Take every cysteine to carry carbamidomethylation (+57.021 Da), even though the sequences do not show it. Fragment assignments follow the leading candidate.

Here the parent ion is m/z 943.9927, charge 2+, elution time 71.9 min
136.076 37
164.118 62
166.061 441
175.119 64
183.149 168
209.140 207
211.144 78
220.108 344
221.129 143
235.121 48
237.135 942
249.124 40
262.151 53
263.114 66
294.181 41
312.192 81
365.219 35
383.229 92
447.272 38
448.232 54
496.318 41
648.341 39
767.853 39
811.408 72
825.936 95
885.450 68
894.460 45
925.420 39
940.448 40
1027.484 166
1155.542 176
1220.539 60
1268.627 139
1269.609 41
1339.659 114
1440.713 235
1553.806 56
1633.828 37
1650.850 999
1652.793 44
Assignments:
m/z 175.119: y1
m/z 262.151: y2
m/z 448.232: y3
m/z 648.341: y5
m/z 811.408: y6
m/z 940.448: y7
m/z 1027.484: y8
m/z 1155.542: y9
m/z 1268.627: y10
m/z 1339.659: y11
m/z 1440.713: y12
m/z 1553.806: y13
m/z 1650.850: y14
m/z 825.936: y14(2+)
m/z 894.460: y15(2+)
m/z 237.135: b2
m/z 447.272: b4
m/z 1633.828: y14-NH3
m/z 885.450: y15-H2O(2+)
m/z 209.140: a2
m/z 183.149: int(PI-CO)
m/z 211.144: int(PI)
m/z 235.121: int(HP)
m/z 294.181: int(PIT-H2O)
m/z 312.192: int(PIT)
m/z 383.229: int(PITA)
m/z 136.076: imm(Y)
Leading candidate: VHPITALQSEYSLWSR
Confidence: 99%
Elemental formula: C86H131N23O25; Calculated mass: 1885.9686 Da; Share of listed intensity explained: 75%; Cleavages seen: 14 of 15; Protein match: Oxidoreductase, aldo/keto reductase family (MXAN_0303, Q1DFJ0); Neutral mass: 1885.971 Da; Order taken from the database: S12-L13

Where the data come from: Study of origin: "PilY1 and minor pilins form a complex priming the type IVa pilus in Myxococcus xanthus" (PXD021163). The sample was prepared from Myxococcus xanthus DK 1622. Peptides were produced with trypsin as the protease. Spectrometer: Q Exactive.